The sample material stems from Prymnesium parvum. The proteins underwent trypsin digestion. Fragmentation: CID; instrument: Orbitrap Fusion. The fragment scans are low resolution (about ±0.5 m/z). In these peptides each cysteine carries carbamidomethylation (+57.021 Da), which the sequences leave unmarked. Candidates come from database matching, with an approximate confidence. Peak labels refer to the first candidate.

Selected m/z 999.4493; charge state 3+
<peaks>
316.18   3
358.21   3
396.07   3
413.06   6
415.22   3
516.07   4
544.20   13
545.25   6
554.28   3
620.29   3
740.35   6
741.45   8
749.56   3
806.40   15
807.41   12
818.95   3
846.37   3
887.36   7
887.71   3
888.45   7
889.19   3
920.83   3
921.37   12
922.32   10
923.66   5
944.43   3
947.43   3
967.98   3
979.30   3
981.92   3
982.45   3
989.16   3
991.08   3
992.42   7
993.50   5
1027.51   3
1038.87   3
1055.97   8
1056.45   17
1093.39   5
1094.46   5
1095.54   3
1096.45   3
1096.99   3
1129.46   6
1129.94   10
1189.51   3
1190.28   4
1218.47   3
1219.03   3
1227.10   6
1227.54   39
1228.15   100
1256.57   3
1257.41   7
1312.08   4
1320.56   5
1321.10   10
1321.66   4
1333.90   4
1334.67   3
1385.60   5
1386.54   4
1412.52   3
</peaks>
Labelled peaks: 1227.54 = y22^2+ | 806.40 = y7 | 544.20 = b5 | 921.37 = y8 | 887.36 = b8 | 992.42 = y9 | 545.25 = b5 M+1 | 740.35 = b7 | 1385.60 = y12 | 993.50 = y9 M+1 | 1093.39 = y10 | 1386.54 = y12 M+1 | 920.83 = y16^2+ | 620.29 = y5 | 358.21 = b3 | 944.43 = b9 | 1256.57 = y11 | 415.22 = b4
Suggested sequence: DLEGEPVFGPDDLKVEYTADGECEGVR
Probability correct: 99%
Mods: only the fixed ones | Monoisotopic mass: 2995.3393 Da | Error: -4.4 ppm | Intensity explained: 31% | From protein: Rab GDP dissociation inhibitor (AB1Y20_017789, A0AB34JPE9) | Taxon: Prymnesium parvum | Precursor neutral mass: 2995.326 Da